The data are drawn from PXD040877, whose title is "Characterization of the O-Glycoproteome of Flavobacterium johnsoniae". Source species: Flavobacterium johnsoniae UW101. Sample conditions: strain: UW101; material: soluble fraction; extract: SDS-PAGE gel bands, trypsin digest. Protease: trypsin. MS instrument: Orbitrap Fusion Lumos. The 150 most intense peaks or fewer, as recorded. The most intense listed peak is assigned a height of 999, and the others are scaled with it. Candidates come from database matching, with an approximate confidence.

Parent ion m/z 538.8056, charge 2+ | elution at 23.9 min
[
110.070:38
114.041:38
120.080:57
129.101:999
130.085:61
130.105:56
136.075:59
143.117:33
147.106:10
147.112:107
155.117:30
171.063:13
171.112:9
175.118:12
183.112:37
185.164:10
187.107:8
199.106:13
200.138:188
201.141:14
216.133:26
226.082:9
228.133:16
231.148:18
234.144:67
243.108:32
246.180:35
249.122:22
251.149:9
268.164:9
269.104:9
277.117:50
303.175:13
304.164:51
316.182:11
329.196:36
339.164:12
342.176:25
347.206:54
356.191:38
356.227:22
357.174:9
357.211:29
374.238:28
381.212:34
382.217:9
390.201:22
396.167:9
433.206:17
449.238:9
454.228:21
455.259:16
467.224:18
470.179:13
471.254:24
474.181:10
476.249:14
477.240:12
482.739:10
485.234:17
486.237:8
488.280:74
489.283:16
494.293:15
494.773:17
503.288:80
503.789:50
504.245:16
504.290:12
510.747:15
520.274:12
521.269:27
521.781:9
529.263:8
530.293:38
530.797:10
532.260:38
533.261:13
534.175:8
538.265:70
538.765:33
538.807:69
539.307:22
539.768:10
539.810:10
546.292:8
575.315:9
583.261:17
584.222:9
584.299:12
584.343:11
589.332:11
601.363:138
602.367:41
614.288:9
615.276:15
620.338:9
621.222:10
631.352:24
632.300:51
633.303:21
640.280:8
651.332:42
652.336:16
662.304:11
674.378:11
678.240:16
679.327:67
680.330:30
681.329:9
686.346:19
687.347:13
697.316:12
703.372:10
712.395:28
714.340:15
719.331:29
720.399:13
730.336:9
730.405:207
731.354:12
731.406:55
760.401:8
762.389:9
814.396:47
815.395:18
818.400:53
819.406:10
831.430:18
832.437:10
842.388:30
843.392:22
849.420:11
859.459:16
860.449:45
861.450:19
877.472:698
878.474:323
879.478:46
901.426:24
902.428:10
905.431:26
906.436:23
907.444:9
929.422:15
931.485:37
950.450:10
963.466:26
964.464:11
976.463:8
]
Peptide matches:
  AKFELNQVK | 0.99
Mods: none; Chemical formula: C49H81N13O14; Calculated monoisotopic mass: 1075.6026 Da; Cleavages seen: 8 of 8; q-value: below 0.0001; Protein: CD-NTase associated protein 4-like DNA endonuclease domain-containing protein (Fjoh_1154, A5FKT7); Position in protein: 66-74; Species: Flavobacterium johnsoniae; Order not shown by the fragments: none
What each peak is: immonium F = 120.080, y1-H2O = 129.101, y1-NH3 = 130.085, y1-H2O 13C = 130.105, y1 = 147.112, b2-NH3 = 183.112, b2 = 200.138, b2 13C = 201.141, internal-LN = 228.133, internal-NQ = 243.108, y2 = 246.180, internal-FE-CO = 249.122, internal-FE = 277.117, b3-H2O = 329.196, internal-ELN-H2O = 339.164, internal-NQV = 342.176, b3 = 347.206, internal-LNQ = 356.191, y3-H2O = 356.227, internal-ELN = 357.174, y3-NH3 = 357.211, y3 = 374.238, internal-FEL = 390.201, internal-LNQV = 455.259, y4-NH3 = 471.254, b4 = 476.249, internal-ELNQ = 485.234, internal-ELNQ 13C = 486.237, y4 = 488.280, y4 13C = 489.283, y8-NH3(2+) = 494.773, y8(2+) = 503.288, y8(2+) 13C = 503.789, internal-FELN = 504.245, y8(2+) 13C2 = 504.290, precursor-NH3(2+) = 530.293, precursor-NH3(2+) 13C = 530.797, precursor(2+) = 538.807, precursor(2+) 13C = 539.307, precursor(2+) 13C2 = 539.810, y5-NH3 = 584.343, b5 = 589.332, y5 = 601.363, y5 13C = 602.367, b6-NH3 = 686.346, b6-NH3 13C = 687.347, b6 = 703.372, y6-H2O = 712.395, y6 = 730.405, y6 13C = 731.406, b7 = 831.430, b7 13C = 832.437, y7-H2O = 859.459, y7-NH3 = 860.449, y7-NH3 13C = 861.450, y7 = 877.472, y7 13C = 878.474, y7 13C2 = 879.478